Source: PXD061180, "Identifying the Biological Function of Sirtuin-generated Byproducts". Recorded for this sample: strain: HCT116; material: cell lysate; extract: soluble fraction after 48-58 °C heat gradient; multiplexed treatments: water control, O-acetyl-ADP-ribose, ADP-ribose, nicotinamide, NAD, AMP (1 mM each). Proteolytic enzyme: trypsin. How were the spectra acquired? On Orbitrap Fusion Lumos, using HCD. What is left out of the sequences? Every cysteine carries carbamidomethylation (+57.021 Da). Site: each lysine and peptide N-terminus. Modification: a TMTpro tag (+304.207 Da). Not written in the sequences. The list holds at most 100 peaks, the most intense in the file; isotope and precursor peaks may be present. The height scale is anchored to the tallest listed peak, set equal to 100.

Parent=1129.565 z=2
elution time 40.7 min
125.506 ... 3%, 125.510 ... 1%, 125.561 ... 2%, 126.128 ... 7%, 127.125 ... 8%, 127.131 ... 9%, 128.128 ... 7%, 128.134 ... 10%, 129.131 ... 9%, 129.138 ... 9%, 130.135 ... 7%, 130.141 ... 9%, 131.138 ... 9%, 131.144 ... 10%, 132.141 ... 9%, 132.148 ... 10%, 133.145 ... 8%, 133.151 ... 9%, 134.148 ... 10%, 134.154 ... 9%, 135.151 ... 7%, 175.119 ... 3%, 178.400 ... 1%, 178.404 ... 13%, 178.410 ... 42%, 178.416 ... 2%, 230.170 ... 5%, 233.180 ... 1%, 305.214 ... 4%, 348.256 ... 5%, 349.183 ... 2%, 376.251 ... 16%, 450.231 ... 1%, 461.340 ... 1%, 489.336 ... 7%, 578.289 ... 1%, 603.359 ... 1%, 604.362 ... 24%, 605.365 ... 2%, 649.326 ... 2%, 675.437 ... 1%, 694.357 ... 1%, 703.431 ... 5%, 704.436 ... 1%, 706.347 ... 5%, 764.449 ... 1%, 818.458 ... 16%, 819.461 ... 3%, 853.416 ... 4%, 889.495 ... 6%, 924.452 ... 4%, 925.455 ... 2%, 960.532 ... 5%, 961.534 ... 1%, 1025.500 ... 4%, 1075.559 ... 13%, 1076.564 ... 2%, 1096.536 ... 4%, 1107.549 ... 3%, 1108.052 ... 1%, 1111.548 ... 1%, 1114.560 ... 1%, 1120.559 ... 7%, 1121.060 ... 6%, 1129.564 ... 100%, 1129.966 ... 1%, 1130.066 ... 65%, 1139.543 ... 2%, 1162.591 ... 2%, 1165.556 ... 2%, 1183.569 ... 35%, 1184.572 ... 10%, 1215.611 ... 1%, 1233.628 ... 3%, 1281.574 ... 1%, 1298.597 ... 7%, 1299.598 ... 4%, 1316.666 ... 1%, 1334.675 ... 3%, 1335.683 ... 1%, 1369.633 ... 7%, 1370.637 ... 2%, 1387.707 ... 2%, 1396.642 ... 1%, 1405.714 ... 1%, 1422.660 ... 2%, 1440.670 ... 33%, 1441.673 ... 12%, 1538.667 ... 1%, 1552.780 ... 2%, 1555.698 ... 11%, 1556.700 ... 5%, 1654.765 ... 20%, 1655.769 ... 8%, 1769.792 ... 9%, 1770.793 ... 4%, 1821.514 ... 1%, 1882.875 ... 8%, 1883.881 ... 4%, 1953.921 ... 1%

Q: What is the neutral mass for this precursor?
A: Subtract 1.00728 from the m/z and multiply the result by 2: 2257.115 Da.

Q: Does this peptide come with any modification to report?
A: No modifications to list.

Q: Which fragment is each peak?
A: reporter at 126.128, reporter at 127.125, reporter at 127.131, reporter at 128.128, reporter at 128.134, reporter at 129.131, reporter at 129.138, reporter at 130.135, reporter at 130.141, reporter at 131.138, reporter at 131.144, reporter at 132.141, reporter at 132.148, reporter at 133.145, reporter at 133.151, reporter at 134.148, reporter at 134.154, reporter at 135.151, y1+ at 175.119, tag ion at 305.214, a1+ at 348.256, y3+ at 349.183, b1+ at 376.251, y4+ at 450.231, a2+ at 461.340, b2+ at 489.336, y5+ at 578.289, b3+ at 604.362, b3+ M+1 at 605.365, y6+ at 649.326, a4+ at 675.437, b4+ at 703.431, b4+ M+1 at 704.436, y7+ at 706.347, b5+ at 818.458, b5+ M+1 at 819.461, y8+ at 853.416, b6+ at 889.495, y9+ at 924.452, y9+ M+1 at 925.455, b7+ at 960.532, b7+ M+1 at 961.534, y10+ at 1025.500, b8+ at 1075.559, b8+ M+1 at 1076.564, y11+ at 1096.536, p-H2O++ at 1120.559, p-H2O++ M+1 at 1121.060, p++ at 1129.564, p++ M+1 at 1130.066, b9+ at 1162.591, y12-H2O+ at 1165.556, y12+ at 1183.569, y12+ M+1 at 1184.572, b10-H2O+ at 1215.611, b10+ at 1233.628, y13-NH3+ at 1281.574, y13+ at 1298.597, y13+ M+1 at 1299.598, b11-H2O+ at 1316.666, b11+ at 1334.675, b11+ M+1 at 1335.683, y14+ at 1369.633, y14+ M+1 at 1370.637, b12-H2O+ at 1387.707, b12+ at 1405.714, y15-H2O+ at 1422.660, y15+ at 1440.670, y15+ M+1 at 1441.673, y16-NH3+ at 1538.667, b13+ at 1552.780, y16+ at 1555.698, y16+ M+1 at 1556.700, y17+ at 1654.765, y17+ M+1 at 1655.769, y18+ at 1769.792, y18+ M+1 at 1770.793, y19+ at 1882.875, y19+ M+1 at 1883.881

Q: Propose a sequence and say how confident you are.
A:
1. ALDVDAADSATAFGAQTSSR (99%)

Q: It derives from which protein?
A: Cytoplasmic tRNA 2-thiolation protein 2 (CTU2, Q2VPK5), residues 394 to 413.

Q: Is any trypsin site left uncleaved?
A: No site was missed.